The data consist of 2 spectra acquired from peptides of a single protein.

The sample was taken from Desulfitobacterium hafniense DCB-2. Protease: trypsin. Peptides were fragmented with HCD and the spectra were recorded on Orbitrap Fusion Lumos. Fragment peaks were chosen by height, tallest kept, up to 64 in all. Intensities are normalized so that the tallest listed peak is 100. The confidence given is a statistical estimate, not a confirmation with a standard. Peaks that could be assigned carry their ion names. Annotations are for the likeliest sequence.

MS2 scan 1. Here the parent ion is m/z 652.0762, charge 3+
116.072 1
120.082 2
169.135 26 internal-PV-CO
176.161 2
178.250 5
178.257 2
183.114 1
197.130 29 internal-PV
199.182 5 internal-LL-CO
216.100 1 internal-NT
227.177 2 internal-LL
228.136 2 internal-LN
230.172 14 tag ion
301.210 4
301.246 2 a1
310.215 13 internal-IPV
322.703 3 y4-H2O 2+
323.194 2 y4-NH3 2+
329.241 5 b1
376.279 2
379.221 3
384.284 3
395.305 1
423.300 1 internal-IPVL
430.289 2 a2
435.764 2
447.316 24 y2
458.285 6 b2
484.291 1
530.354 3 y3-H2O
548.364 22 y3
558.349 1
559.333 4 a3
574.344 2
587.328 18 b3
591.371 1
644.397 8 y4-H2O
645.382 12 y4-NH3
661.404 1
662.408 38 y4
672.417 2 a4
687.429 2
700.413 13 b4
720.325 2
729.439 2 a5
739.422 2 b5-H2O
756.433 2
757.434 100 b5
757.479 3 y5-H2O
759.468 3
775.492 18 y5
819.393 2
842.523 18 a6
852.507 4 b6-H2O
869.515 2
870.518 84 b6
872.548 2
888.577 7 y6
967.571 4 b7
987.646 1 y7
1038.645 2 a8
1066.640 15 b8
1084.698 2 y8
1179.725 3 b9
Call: [TMT6plex]-VEELGIPVLLNTK[TMT6plex]A
Conf.: 99%

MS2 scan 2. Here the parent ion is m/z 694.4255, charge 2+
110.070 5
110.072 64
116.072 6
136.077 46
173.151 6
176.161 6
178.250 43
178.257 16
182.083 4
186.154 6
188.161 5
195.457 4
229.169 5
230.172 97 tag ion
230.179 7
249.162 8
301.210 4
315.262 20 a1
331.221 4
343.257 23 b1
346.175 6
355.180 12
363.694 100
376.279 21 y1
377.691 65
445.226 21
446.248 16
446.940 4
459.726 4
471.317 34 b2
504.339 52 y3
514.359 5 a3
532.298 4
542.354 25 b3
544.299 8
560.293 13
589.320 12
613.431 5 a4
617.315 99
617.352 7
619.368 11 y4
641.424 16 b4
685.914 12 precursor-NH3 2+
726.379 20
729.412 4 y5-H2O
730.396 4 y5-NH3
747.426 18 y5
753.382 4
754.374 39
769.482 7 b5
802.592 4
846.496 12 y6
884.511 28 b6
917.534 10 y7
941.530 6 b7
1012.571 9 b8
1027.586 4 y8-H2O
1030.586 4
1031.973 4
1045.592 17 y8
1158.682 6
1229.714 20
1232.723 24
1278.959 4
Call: [TMT6plex]-IQAVQDGAK[TMT6plex]
Conf.: 99%

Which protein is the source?
Urocanate reductase (Dhaf_4309, B8FUP4).

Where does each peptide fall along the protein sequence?
IQAVQDGAK (59-67), VEELGIPVLLNTKA (182-195).

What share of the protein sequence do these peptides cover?
Residue count: 23 covered of 598 total (4%).